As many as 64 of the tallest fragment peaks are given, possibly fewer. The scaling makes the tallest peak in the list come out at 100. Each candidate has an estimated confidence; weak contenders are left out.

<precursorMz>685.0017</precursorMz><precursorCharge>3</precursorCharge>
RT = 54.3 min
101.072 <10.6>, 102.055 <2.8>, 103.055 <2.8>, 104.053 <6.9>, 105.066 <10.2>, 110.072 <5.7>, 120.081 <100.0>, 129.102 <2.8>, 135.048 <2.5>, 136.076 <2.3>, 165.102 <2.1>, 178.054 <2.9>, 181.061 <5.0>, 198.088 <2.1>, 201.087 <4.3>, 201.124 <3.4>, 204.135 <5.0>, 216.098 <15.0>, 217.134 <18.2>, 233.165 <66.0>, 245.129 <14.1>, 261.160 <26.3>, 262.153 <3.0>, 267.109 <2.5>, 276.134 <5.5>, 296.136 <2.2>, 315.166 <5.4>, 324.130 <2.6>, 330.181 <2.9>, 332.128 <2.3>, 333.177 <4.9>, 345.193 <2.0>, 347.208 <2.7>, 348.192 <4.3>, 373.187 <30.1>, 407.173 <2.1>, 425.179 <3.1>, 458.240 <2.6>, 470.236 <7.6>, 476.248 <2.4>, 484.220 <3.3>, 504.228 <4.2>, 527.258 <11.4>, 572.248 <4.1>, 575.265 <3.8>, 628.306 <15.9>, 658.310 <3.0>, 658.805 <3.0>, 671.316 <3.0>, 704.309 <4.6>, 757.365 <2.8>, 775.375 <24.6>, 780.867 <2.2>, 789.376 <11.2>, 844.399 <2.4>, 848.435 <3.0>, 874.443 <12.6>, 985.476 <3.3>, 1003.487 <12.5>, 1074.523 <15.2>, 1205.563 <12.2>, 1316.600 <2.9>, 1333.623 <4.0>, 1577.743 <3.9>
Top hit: FLSQPFQMAEVFTGHEGK (99%)
Modifications: none
Monoisotopic mass: 2051.9775 Da
Precursor mass error: +2.8 ppm
Matched intensity: 92%
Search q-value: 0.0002
Identified fragments:
101.072 <10.6> = imm(Q), 102.055 <2.8> = imm(E), 103.055 <2.8> = ?, 104.053 <6.9> = imm(M), 105.066 <10.2> = ?, 110.072 <5.7> = imm(H), 120.081 <100.0> = imm(F), 129.102 <2.8> = y_1-H2O, 135.048 <2.5> = ?, 136.076 <2.3> = ?, 165.102 <2.1> = ?, 178.054 <2.9> = ?, 181.061 <5.0> = ?, 198.088 <2.1> = SQ-H2O internal, 201.087 <4.3> = AE internal, 201.124 <3.4> = LS internal, 204.135 <5.0> = y_2, 216.098 <15.0> = SQ internal, 217.134 <18.2> = PF-CO internal, 233.165 <66.0> = a_2, 245.129 <14.1> = PF internal, 261.160 <26.3> = b_2, 262.153 <3.0> = ?, 267.109 <2.5> = HE internal, 276.134 <5.5> = FQ internal, 296.136 <2.2> = TGH internal, 315.166 <5.4> = y_3-H2O, 324.130 <2.6> = GHE internal, 330.181 <2.9> = b_3-H2O, 332.128 <2.3> = MAE internal, 333.177 <4.9> = y_3, 345.193 <2.0> = ?, 347.208 <2.7> = ?, 348.192 <4.3> = b_3, 373.187 <30.1> = QPF internal, 407.173 <2.1> = FQM internal, 425.179 <3.1> = TGHE internal, 458.240 <2.6> = b_4-H2O, 470.236 <7.6> = y_4, 476.248 <2.4> = b_4, 484.220 <3.3> = ?, 504.228 <4.2> = PFQM internal, 527.258 <11.4> = y_5, 572.248 <4.1> = ?, 575.265 <3.8> = PFQMA internal, 628.306 <15.9> = y_6, 658.310 <3.0> = y_12-H2O 2+, 658.805 <3.0> = y_12-NH3 2+, 671.316 <3.0> = ?, 704.309 <4.6> = PFQMAE internal, 757.365 <2.8> = y_7-H2O, 775.375 <24.6> = y_7, 780.867 <2.2> = y_14-NH3 2+, 789.376 <11.2> = y_14 2+, 844.399 <2.4> = y_15-H2O 2+, 848.435 <3.0> = b_7, 874.443 <12.6> = y_8, 985.476 <3.3> = y_9-H2O, 1003.487 <12.5> = y_9, 1074.523 <15.2> = y_10, 1205.563 <12.2> = y_11, 1316.600 <2.9> = y_12-NH3, 1333.623 <4.0> = y_12, 1577.743 <3.9> = y_14

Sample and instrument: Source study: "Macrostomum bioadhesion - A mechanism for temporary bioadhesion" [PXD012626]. Organism of origin: Macrostomum lignano. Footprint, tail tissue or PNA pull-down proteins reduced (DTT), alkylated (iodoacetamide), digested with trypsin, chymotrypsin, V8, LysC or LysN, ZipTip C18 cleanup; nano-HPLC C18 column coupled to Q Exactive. Sample details: strain: DV1; material: tail tissue; extract: deglycosylated. The protease used was trypsin. Fragmentation: HCD; instrument: Q Exactive.